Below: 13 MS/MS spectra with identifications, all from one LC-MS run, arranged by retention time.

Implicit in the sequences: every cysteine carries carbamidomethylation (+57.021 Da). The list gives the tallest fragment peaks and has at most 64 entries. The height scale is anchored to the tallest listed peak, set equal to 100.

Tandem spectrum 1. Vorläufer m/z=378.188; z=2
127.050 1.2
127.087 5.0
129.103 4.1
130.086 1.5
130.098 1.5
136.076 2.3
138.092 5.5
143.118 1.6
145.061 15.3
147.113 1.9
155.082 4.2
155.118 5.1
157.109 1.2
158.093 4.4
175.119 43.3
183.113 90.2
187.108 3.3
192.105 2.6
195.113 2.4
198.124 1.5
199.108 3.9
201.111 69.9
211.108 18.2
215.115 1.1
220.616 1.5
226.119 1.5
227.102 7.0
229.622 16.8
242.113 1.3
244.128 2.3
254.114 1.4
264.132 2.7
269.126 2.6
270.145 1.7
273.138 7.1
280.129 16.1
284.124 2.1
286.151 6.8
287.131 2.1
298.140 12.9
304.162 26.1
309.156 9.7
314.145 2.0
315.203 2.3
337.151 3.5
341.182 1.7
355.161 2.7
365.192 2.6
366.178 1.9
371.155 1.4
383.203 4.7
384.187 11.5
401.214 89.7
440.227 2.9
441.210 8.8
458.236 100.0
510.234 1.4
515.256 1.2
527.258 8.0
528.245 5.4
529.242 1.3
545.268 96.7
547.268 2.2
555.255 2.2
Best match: [Gln->pyro-Glu]-QVSGPER
Assignment confidence: 0.99
What each peak is:
- internal SG-H2O, 127.050
- internal GP-CO, 127.087
- internal SG, 145.061
- internal GP, 155.082
- y1-H2O, 157.109
- y1-NH3, 158.093
- y1, 175.119
- a2, 183.113
- internal VS, 187.108
- internal PE-CO, 199.108
- b2, 211.108
- y4-H2O^2, 220.616
- internal VSG-H2O, 226.119
- internal PE, 227.102
- y4^2, 229.622
- internal SGP, 242.113
- internal VSG, 244.128
- y5-H2O^2, 264.132
- a3, 270.145
- y5^2, 273.138
- b3-H2O, 280.129
- internal GPE, 284.124
- y2-H2O, 286.151
- b3, 298.140
- y2, 304.162
- b4-H2O, 337.151
- internal VSGP, 341.182
- b4, 355.161
- internal SGPE, 371.155
- y3-H2O, 383.203
- y3-NH3, 384.187
- y3, 401.214
- y4-H2O, 440.227
- y4-NH3, 441.210
- y4, 458.236
- y5-H2O, 527.258
- y5-NH3, 528.245
- y5, 545.268

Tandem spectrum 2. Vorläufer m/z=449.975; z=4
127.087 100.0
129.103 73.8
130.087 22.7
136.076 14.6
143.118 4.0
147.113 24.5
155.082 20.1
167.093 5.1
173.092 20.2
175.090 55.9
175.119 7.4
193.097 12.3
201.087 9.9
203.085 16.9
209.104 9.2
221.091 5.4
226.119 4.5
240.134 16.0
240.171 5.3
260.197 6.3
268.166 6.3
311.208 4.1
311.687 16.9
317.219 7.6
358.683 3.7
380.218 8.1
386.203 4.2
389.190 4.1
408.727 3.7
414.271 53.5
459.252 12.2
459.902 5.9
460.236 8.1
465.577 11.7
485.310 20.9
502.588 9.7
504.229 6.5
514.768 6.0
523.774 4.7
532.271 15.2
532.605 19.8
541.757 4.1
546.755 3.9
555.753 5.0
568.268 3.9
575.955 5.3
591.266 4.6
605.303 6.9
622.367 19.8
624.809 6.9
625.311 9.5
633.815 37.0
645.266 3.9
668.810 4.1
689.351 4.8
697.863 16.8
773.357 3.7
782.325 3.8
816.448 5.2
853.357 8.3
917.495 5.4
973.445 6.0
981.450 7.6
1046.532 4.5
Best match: AMAEKGYETGHHAPGLK
Assignment confidence: 0.99
What each peak is:
- internal PG-CO, 127.087
- y1-H2O, 129.103
- y1-NH3, 130.087
- Imm-Y, 136.076
- y1, 147.113
- internal PG, 155.082
- internal AE-CO, 173.092
- a2, 175.090
- internal GY-CO, 193.097
- internal AE, 201.087
- b2, 203.085
- internal HA, 209.104
- internal GY, 221.091
- internal APG, 226.119
- y2, 260.197
- internal PGL, 268.166
- y6^2, 311.687
- y3, 317.219
- y7^2, 380.218
- internal AEKG, 386.203
- y8^2, 408.727
- y4, 414.271
- y9^2, 459.252
- y13^3, 465.577
- y5, 485.310
- y10-H2O^2, 514.768
- y10^2, 523.774
- y15^3, 532.271
- y15^3 13C, 532.605
- y16^3, 575.955
- y11^2, 605.303
- y6, 622.367
- y12-H2O^2, 624.809
- y12-H2O^2 13C, 625.311
- y12^2, 633.815
- y13-NH3^2, 689.351
- y13^2, 697.863
- y8, 816.448
- y9, 917.495
- y10, 1046.532

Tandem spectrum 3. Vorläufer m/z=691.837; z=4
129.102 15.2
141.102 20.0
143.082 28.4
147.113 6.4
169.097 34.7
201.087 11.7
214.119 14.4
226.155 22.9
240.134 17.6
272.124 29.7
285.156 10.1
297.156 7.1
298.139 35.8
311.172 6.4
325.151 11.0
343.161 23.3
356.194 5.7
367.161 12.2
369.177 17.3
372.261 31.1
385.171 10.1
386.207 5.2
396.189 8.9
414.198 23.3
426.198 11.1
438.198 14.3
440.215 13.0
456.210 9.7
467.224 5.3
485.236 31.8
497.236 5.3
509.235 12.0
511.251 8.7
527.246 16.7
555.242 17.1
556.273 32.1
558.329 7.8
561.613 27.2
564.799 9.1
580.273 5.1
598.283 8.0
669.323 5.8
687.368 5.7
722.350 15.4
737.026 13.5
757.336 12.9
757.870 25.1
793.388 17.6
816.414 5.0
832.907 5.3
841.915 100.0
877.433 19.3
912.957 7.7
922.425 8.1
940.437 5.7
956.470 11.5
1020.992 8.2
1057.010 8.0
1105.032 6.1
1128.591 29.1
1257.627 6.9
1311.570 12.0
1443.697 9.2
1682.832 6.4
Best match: AAEAAAAPAESAAPAAGEEPSKEEGEPKK
Assignment confidence: 0.99
What each peak is:
- y1-H2O, 129.102
- internal AP-CO, 141.102
- b2, 143.082
- y1, 147.113
- internal AP, 169.097
- internal AE, 201.087
- internal AAA, 214.119
- internal PK, 226.155
- internal AAP, 240.134
- b3, 272.124
- internal AAAA, 285.156
- internal PAAG, 297.156
- internal PAE, 298.139
- internal AAAP, 311.172
- b4-H2O, 325.151
- b4, 343.161
- internal APAE, 369.177
- y3, 372.261
- internal PAES, 385.171
- b5-H2O, 396.189
- b5, 414.198
- internal PAAGE, 426.198
- internal PAESA, 456.210
- b6-H2O, 467.224
- b6, 485.236
- internal PAESAA, 527.246
- internal PAAGEE, 555.242
- b7, 556.273
- y5, 558.329
- y16^3, 561.613
- y10^2, 564.799
- y6, 687.368
- y13^2, 722.350
- y22^3, 737.026
- y14^2, 757.870
- y15^2, 793.388
- y7, 816.414
- y16-H2O^2, 832.907
- y16^2, 841.915
- y17^2, 877.433
- y18^2, 912.957
- b11-H2O, 922.425
- b11, 940.437
- y19^2, 956.470
- y20^2, 1020.992
- y22^2, 1105.032
- y10, 1128.591
- y11, 1257.627
- y13, 1443.697
- y16, 1682.832

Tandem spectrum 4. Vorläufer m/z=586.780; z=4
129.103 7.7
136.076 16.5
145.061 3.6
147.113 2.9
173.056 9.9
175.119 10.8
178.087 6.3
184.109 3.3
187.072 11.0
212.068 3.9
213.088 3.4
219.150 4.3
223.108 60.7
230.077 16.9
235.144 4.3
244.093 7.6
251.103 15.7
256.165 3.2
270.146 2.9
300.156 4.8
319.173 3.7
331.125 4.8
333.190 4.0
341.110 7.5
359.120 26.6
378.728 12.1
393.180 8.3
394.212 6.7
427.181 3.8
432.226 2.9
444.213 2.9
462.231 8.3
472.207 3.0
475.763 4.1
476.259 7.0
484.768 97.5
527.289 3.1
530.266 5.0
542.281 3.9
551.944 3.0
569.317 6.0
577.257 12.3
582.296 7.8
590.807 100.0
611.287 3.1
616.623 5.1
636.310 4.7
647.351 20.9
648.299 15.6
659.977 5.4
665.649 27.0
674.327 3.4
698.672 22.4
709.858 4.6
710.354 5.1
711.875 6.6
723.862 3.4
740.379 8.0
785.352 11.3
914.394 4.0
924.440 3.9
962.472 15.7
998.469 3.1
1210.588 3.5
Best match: SYVFQTRKEQYEHADEASR
Assignment confidence: 0.99
What each peak is:
- Imm-Y, 136.076
- y1, 175.119
- a2, 223.108
- b2, 251.103
- y3, 333.190
- y7^2, 393.180
- y4, 462.231
- y5, 577.257
- y15^3, 616.623
- y6, 648.299
- y16^3, 665.649
- y17^3, 698.672
- y7, 785.352
- y8, 914.394
- y15^2, 924.440

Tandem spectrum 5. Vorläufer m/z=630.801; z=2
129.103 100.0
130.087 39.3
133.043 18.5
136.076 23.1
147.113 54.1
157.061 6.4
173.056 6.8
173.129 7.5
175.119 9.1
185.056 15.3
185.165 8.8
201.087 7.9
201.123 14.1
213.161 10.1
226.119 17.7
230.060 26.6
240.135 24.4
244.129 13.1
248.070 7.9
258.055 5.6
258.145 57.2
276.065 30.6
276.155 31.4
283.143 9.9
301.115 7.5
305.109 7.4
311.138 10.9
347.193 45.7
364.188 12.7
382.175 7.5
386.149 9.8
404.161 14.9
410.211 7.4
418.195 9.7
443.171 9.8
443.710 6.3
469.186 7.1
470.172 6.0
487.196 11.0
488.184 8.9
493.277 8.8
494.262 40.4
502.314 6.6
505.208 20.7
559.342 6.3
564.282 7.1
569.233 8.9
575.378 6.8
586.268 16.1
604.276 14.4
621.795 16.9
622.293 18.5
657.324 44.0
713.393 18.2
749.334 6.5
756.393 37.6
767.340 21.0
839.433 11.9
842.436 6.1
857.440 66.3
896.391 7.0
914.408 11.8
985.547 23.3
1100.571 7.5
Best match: CDKTVYFAEK
Assignment confidence: 0.99
What each peak is:
- y1-H2O, 129.103
- y1-NH3, 130.087
- a1, 133.043
- Imm-Y, 136.076
- y1, 147.113
- internal TV-CO, 173.129
- internal AE, 201.087
- internal TV, 201.123
- internal DK, 244.129
- a2, 248.070
- b2-H2O, 258.055
- y2-H2O, 258.145
- b2, 276.065
- y2, 276.155
- internal YF-CO, 283.143
- internal YF, 311.138
- y3, 347.193
- internal TVY, 364.188
- internal YFA, 382.175
- b3-H2O, 386.149
- b3, 404.161
- internal VYF, 410.211
- b4-H2O, 487.196
- b4-NH3, 488.184
- y8^2, 493.277
- y4, 494.262
- b4, 505.208
- b5-H2O, 586.268
- b5, 604.276
- parent-H2O^2, 621.795
- parent-NH3^2, 622.293
- y5, 657.324
- b6-H2O, 749.334
- y6, 756.393
- b6, 767.340
- y7-H2O, 839.433
- y7, 857.440
- b7-H2O, 896.391
- b7, 914.408
- y9, 1100.571

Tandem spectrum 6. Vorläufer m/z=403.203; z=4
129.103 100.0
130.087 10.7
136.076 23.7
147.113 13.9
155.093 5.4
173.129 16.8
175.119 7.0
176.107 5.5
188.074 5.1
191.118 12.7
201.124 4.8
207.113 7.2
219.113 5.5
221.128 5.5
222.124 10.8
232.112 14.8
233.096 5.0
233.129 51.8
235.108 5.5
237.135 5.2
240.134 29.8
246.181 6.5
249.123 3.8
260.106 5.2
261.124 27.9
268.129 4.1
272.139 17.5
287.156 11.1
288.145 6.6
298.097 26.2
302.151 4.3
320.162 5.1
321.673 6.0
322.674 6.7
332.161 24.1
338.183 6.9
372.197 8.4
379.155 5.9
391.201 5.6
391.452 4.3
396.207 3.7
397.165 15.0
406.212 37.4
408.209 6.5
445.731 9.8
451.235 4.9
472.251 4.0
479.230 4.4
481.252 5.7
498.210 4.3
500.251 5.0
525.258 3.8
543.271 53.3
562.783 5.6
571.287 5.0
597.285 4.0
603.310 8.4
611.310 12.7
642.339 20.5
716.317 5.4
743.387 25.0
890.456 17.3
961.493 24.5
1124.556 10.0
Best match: MEKPYAFTVHCVK
Assignment confidence: 0.99
What each peak is:
- y1-H2O, 129.103
- y1-NH3, 130.087
- Imm-Y, 136.076
- y1, 147.113
- a2, 233.096
- b4-NH3^2, 235.108
- y2, 246.181
- y4^2, 272.139
- internal AFT-H2O, 302.151
- internal AFT, 320.162
- y5^2, 321.673
- internal PYA, 332.161
- y11^4, 338.183
- y6^2, 372.197
- internal VHC, 397.165
- y3, 406.212
- y7^2, 445.731
- internal PYAF, 479.230
- y8^2, 481.252
- internal TVHC, 498.210
- b9-H2O^2, 525.258
- y4, 543.271
- y9^2, 562.783
- y10^2, 611.310
- y5, 642.339
- y6, 743.387
- y7, 890.456
- y8, 961.493
- y9, 1124.556

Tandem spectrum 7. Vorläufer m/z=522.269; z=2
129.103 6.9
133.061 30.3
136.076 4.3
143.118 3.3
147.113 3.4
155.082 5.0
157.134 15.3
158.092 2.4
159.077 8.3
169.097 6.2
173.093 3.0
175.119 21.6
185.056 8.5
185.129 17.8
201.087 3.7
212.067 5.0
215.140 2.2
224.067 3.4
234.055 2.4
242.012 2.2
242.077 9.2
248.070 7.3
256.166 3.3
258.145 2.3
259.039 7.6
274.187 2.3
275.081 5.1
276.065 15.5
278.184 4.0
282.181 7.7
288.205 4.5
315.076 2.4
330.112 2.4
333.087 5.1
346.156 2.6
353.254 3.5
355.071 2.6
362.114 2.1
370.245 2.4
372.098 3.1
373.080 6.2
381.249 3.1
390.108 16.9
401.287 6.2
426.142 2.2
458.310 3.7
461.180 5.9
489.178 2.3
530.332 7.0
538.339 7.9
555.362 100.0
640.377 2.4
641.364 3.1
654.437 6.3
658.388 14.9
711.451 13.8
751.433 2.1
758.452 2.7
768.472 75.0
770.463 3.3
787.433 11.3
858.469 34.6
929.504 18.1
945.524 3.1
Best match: DCGGVPALVR
Assignment confidence: 0.99
What each peak is:
- y1-NH3, 158.092
- internal PA, 169.097
- y1, 175.119
- a2, 248.070
- y2, 274.187
- internal CGG, 275.081
- b2, 276.065
- y5^2, 278.184
- internal PAL, 282.181
- b3-H2O, 315.076
- b3, 333.087
- a4, 362.114
- y3-NH3, 370.245
- b4-H2O, 372.098
- internal VPAL, 381.249
- b4, 390.108
- y4, 458.310
- a5, 461.180
- b5, 489.178
- y5-NH3, 538.339
- y5, 555.362
- y6, 654.437
- y7, 711.451
- y8, 768.472
Probable second peptide in the scan: LAAEQELIR, charge 2, m/z 521.80; its peaks: b2 185.129, b3 256.166, y2 288.205, y3 401.287, y4 530.332, y5 658.388, y6 787.433, y7 858.469, y8 929.504

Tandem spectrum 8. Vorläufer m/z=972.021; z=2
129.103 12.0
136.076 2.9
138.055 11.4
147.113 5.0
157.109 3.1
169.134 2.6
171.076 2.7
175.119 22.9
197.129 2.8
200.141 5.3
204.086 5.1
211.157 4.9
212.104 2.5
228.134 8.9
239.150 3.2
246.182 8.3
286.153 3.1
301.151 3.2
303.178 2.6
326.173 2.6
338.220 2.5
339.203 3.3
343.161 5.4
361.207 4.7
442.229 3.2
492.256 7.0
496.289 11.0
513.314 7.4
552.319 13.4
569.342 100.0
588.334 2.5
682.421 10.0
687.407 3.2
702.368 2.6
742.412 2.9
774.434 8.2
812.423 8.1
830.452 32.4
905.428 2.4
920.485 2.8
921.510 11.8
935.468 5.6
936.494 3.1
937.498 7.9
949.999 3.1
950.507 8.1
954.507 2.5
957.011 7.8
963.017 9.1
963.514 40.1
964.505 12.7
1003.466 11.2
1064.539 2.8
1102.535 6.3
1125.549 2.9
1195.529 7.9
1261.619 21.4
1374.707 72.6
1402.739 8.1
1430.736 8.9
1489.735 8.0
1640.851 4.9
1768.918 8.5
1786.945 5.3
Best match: RVVVDLPTSASSSMPLQR
Assignment confidence: 0.90
What each peak is:
- y1-H2O, 157.109
- y1, 175.119
- b2-NH3, 239.150
- y2-NH3, 286.153
- y2, 303.178
- internal DLP, 326.173
- b3-NH3, 338.220
- internal PLQ, 339.203
- y4-NH3, 496.289
- y4, 513.314
- b5-NH3, 552.319
- b5, 569.342
- b6, 682.421
- b16-NH3^2, 812.423
- parent-H2O^2, 963.017
- parent-NH3^2, 963.514
- y12, 1261.619
- y13, 1374.707
- a14, 1402.739
- b14, 1430.736
- y14, 1489.735
- b16, 1640.851
- b17, 1768.918
- y17, 1786.945

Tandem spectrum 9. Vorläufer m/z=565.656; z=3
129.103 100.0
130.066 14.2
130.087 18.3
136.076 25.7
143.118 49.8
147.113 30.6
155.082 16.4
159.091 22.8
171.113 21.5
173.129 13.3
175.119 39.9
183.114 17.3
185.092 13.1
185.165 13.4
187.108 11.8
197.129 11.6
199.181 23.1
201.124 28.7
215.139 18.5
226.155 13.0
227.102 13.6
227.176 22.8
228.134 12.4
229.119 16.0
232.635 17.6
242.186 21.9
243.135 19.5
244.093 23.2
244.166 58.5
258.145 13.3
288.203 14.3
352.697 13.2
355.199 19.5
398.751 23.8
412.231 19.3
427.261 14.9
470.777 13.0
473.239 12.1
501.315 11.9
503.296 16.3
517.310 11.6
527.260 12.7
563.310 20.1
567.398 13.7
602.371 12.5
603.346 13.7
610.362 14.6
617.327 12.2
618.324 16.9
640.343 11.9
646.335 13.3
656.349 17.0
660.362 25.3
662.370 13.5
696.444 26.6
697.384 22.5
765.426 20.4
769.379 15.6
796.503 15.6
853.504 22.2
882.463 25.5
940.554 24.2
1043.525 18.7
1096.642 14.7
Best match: MPSLGIGVSGPEVKVPK
Assignment confidence: 0.90
What each peak is:
- y1-H2O, 129.103
- y1-NH3, 130.087
- y1, 147.113
- y2-H2O, 226.155
- y2, 244.166
- y7^2, 398.751
- y8^2, 427.261
- y9^2, 470.777
- b7, 656.349
- y7, 796.503
- y8, 853.504
- y9, 940.554
- y11, 1096.642

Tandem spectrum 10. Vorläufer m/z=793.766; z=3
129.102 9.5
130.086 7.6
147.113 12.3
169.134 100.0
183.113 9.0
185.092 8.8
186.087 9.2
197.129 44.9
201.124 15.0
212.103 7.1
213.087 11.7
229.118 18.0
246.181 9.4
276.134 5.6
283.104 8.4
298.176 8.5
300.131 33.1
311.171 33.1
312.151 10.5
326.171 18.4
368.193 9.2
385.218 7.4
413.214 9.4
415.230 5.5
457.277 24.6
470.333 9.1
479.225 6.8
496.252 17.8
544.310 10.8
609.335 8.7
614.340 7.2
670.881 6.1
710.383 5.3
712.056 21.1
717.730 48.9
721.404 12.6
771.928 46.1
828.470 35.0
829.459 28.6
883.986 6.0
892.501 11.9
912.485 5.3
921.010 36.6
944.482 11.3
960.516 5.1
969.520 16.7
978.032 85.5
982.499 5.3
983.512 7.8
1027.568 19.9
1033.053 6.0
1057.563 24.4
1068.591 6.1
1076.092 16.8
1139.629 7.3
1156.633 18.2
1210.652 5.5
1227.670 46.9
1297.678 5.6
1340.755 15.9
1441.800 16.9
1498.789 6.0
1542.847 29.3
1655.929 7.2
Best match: IDPVNGQITTIAVLDRESPNVK
Assignment confidence: 0.99
What each peak is:
- y1-H2O, 129.102
- y1-NH3, 130.086
- y1, 147.113
- internal PV-CO, 169.134
- internal SP, 185.092
- internal GQ, 186.087
- internal PV, 197.129
- a2, 201.124
- internal PN, 212.103
- internal DP, 213.087
- b2, 229.118
- y2, 246.181
- a3, 298.176
- internal NGQ, 300.131
- internal PVN, 311.171
- b3, 326.171
- internal PVNG, 368.193
- internal LDR, 385.218
- internal NGQI, 413.214
- y7^2, 415.230
- y4, 457.277
- internal PVNGQ, 496.252
- y5, 544.310
- internal PVNGQI, 609.335
- y11^2, 614.340
- y12^2, 670.881
- y20^3, 717.730
- y13^2, 721.404
- y14^2, 771.928
- y15^2, 828.470
- y7, 829.459
- y16-NH3^2, 883.986
- y16^2, 892.501
- y17^2, 921.010
- y8, 944.482
- y18-NH3^2, 969.520
- y18^2, 978.032
- y19^2, 1027.568
- y9, 1057.563
- y20^2, 1076.092
- y10, 1156.633
- y11-NH3, 1210.652
- y11, 1227.670
- y12, 1340.755
- y13, 1441.800
- y14, 1542.847
- y15, 1655.929

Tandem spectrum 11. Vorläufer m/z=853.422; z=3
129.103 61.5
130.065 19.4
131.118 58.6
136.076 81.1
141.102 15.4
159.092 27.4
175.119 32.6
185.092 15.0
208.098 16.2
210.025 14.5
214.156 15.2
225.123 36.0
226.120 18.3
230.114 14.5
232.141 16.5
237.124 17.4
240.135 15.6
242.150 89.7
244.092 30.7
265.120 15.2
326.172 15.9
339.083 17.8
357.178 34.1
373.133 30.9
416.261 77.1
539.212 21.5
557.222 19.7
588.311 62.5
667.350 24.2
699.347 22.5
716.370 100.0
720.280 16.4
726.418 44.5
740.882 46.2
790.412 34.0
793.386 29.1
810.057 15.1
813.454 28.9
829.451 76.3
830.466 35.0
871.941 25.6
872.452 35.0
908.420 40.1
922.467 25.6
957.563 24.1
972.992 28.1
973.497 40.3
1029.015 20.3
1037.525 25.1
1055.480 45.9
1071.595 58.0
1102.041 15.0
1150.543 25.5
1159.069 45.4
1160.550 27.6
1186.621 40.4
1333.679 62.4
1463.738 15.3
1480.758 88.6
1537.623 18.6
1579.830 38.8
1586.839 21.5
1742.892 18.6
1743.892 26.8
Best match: IQDEQTTYVFFDNKIQGDLAGR
Assignment confidence: 0.99
What each peak is:
- Imm-Y, 136.076
- y1, 175.119
- a2, 214.156
- b2-NH3, 225.123
- internal QT, 230.114
- y2, 232.141
- internal TY-CO, 237.124
- b2, 242.150
- internal QD, 244.092
- internal TY, 265.120
- b3, 357.178
- internal QDE, 373.133
- y4, 416.261
- y6, 588.311
- y12^2, 667.350
- y7-NH3, 699.347
- y7, 716.370
- y13^2, 740.882
- y14^2, 790.412
- y8, 829.451
- y15^2, 871.941
- y16^2, 922.467
- y17^2, 972.992
- y17^2 13C, 973.497
- y10, 1071.595
- y20-NH3^2, 1150.543
- y20^2, 1159.069
- y11, 1186.621
- y12, 1333.679
- y13-NH3, 1463.738
- y13, 1480.758
- y14, 1579.830
- y15, 1742.892
- y15 13C, 1743.892

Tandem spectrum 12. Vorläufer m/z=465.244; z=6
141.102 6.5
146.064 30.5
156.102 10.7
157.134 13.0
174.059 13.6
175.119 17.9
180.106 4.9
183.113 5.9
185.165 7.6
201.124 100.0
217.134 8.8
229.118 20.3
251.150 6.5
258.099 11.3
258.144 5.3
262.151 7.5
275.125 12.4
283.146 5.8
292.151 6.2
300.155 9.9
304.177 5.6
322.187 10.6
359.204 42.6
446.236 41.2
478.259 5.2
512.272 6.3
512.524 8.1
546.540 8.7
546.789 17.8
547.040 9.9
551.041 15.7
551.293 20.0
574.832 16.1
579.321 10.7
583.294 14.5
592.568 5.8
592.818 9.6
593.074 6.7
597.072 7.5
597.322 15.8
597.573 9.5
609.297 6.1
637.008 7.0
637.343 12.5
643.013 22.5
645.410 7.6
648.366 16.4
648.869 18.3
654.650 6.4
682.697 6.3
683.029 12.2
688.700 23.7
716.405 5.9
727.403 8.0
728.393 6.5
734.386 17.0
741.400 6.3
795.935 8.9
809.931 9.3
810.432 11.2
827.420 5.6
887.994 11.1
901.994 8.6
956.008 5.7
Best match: [Acetyl]-MDIAIHHPWIRRPFFPFHSPSR
Assignment confidence: 0.90
What each peak is:
- a1, 146.064
- b1, 174.059
- y1, 175.119
- y3^2, 180.106
- y2, 262.151
- y5-H2O^2, 283.146
- y5^2, 292.151
- internal DIA, 300.155
- internal AIH, 322.187
- y3, 359.204
- y4, 446.236
- y5, 583.294
- y15^3, 643.013
- y16^3, 688.700
- y17^3, 734.386
- y7, 827.420

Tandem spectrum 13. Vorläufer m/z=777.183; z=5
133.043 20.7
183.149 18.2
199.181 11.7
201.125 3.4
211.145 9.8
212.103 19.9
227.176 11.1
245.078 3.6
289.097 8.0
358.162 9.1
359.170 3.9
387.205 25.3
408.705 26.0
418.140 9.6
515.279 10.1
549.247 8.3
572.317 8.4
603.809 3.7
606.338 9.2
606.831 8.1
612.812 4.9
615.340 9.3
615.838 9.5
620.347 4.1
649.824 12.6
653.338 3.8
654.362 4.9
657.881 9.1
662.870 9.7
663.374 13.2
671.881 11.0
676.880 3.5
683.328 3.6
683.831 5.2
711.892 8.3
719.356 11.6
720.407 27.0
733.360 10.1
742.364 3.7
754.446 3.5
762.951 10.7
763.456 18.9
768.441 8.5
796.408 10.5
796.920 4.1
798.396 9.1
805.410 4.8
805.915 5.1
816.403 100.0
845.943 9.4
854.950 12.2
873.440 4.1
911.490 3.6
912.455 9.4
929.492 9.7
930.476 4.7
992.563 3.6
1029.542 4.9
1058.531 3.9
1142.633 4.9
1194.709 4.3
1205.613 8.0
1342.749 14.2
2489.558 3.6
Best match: ILCPGGEGFRPNPITVILEDIDECQELPGLCQGGK
Assignment confidence: 0.90
What each peak is:
- Imm-C(cam), 133.043
- internal PI-CO, 183.149
- a2, 199.181
- internal TV, 201.125
- internal PI, 211.145
- internal PN, 212.103
- b2, 227.176
- internal ED, 245.078
- internal CQ, 289.097
- internal LED, 358.162
- b3, 387.205
- y8^2, 408.705
- internal ECQ, 418.140
- y5, 549.247
- b12^2, 649.824
- y7, 719.356
- b15-H2O^2, 796.408
- b15^2, 805.410
- b15^2 13C, 805.915
- y8, 816.403
- b16-H2O^2, 845.943
- b16^2, 854.950
- b17^2, 911.490
- y9-NH3, 912.455
- y9, 929.492
- y10, 1058.531

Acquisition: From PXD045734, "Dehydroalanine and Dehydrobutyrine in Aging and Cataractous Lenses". The sample was taken from Homo sapiens. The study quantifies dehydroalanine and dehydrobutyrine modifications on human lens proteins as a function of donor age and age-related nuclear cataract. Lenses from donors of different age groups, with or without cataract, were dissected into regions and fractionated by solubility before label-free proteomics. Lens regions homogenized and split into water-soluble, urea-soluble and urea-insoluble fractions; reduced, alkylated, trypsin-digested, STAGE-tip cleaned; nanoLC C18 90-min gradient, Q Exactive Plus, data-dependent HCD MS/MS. Sample conditions: material: lens fiber cells; extract: urea-insoluble fraction. Protease used: trypsin. Fragmented using HCD.